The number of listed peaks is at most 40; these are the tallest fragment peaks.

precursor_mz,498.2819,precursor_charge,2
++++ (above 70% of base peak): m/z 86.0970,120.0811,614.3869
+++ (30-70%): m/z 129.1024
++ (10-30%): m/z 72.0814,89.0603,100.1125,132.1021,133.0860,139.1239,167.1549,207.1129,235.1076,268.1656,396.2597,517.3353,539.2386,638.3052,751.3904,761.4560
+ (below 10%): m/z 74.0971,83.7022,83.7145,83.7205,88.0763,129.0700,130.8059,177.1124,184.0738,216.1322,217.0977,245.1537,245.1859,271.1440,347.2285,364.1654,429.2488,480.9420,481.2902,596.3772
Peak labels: [(86.0970, "imm(L/I)"), (120.0811, "imm(F)"), (132.1021, "y1+"), (207.1129, "a2+"), (216.1322, "internal-KS"), (217.0977, "b2-H2O+"), (235.1076, "b2+"), (268.1656, "internal-PGL"), (347.2285, "y3+"), (364.1654, "b3-H2O+"), (396.2597, "internal-PGLK"), (517.3353, "y5+"), (596.3772, "y6-H2O+"), (614.3869, "y6+"), (761.4560, "y7+")]
Hits: {"FSFPGLKSL": "99%"}
Formula: C49H74N10O12 | Monoisotopic mass: 994.5488 Da | Mass error: +0.5 ppm | Cleavages seen: 5 of 8 | Taxon: Homo sapiens | Precursor neutral mass: 994.549 Da | Stretches of unproven order: F1-S2, G5-L6, K7-S8

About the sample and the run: Sample source (organism): Homo sapiens. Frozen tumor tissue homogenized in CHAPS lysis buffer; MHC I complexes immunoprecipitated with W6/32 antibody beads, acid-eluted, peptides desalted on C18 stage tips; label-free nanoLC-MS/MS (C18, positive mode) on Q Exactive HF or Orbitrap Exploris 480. Sample details: material: lung tumor tissue; clinical group: non-small cell lung carcinoma; extract: MHC class I immunoprecipitation (W6/32), eluted peptides. Take into account that no protease digestion was applied to these peptides.